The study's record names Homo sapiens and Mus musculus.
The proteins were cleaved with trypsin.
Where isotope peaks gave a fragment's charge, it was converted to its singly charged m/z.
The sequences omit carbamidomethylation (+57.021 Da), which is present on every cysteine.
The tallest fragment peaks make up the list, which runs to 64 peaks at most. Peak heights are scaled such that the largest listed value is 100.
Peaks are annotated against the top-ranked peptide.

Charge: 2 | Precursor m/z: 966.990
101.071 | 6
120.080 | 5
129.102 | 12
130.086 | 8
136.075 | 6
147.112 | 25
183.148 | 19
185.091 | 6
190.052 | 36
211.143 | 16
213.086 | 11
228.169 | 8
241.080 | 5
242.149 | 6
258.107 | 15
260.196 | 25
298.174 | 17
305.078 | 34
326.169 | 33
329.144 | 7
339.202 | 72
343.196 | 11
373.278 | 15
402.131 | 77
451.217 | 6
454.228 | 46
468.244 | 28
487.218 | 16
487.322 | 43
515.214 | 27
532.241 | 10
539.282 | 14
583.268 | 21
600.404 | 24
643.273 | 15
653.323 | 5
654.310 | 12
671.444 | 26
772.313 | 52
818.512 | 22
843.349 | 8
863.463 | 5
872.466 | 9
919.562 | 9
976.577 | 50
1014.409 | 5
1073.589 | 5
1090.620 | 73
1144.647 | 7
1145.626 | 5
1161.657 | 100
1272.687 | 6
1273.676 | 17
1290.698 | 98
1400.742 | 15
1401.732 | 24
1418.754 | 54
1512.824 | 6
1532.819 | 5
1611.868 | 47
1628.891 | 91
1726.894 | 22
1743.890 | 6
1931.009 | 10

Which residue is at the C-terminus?
Lysine (K)

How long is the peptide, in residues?
17 residues.

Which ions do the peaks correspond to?
147.112 y1, 260.196 y2, 373.278 y3, 487.322 y4, 600.404 y5, 671.444 y6, 818.512 y7, 919.562 y8, 976.577 y9, 1090.620 y10, 1161.657 y11, 1290.698 y12, 1418.754 y13, 1628.891 y15, 872.466 y16++, 190.052 b1, 305.078 b2, 402.131 b3, 515.214 b4, 643.273 b5, 772.313 b6, 843.349 b7, 1014.409 b9, 129.102 y1-H2O, 130.086 y1-NH3, 1073.589 y10-NH3, 1272.687 y12-H2O, 1273.676 y12-NH3, 1400.742 y13-H2O, 1401.732 y13-NH3, 1611.868 y15-NH3, 1726.894 y16-NH3, 863.463 y16-H2O++, 241.080 b2-CH4SO, 451.217 b4-CH4SO, 487.218 a4, 183.148 int PL-CO, 185.091 int DP-CO, 211.143 int PL, 213.086 int DP, 242.149 int LQ, 258.107 int QE, 326.169 int DPL, 329.144 int QEA, 339.202 int PLQ, 454.228 int DPLQ, 468.244 int PLQE, 539.282 int PLQEA, 653.323 int PLQEAN, 101.071 imm(Q), 120.080 imm(F)

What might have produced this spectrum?
1. [+42.0106]-M[+15.9949]DPLQEANGTFALNLLK, almost certain

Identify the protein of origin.
Serpin B6 (Serpinb6, Q60854, Mus musculus), residues 1 to 17 (other genes whose proteins hold it: 1).

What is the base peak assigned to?
mz=1161.657; ion=y11; description=the last 11 residues (ANGTFALNLLK), charge 1+